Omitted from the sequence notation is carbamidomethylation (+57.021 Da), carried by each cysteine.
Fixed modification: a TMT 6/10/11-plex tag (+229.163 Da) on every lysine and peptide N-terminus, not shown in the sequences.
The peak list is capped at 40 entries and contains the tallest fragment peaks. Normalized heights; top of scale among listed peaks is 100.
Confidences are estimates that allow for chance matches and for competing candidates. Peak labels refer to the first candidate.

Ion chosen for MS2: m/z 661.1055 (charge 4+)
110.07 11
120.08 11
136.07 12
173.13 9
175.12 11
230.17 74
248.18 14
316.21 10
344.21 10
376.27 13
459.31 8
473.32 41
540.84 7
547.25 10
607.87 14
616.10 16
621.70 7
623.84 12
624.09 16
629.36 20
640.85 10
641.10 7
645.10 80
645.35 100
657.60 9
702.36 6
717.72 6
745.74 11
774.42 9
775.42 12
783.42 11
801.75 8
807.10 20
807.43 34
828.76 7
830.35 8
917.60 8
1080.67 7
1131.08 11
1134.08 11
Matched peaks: 376.27 [y1 +K]; 473.32 [y2 +P]; 917.60 [y4 +SK]; 459.31 [y4 2+]; 1080.67 [y5 +Y]; 540.84 [y5 2+]; 717.72 [y11 3+]; 344.21 [b1 +N]; 830.35 [b5-CH4SO]; 316.21 [a1]; 645.10 [precursor-CH4SO 4+]; 120.08 [Imm-F]; 136.07 [Imm-Y]; 230.17 [whole tag]; 645.35 [precursor-CH4SO 4+ isotope]
Possible sequences:
* NM(ox)CENFYKYSKPK: confident, 99%
Modifications: oxidation on M2; Matched intensity: 56%; Bond coverage: 6 of 12; Protein match: Synaptojanin-1 (Synj1, Q8CHC4); Residues: 519-531; Observed mass: 2640.393 Da

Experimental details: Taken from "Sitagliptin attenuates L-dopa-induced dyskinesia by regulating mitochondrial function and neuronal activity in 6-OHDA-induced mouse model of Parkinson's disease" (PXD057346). Organism(s): Mus musculus. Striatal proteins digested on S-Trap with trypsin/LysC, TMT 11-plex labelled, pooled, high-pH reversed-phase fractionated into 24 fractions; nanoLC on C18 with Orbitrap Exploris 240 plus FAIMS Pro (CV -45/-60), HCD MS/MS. Recorded for this sample: run type: fraction series; material: striatum; mixed conditions: vehicle + L-dopa and sitagliptin + L-dopa; fraction: fraction 01. Cleaved with trypsin. These are HCD spectra acquired on Orbitrap Exploris 240.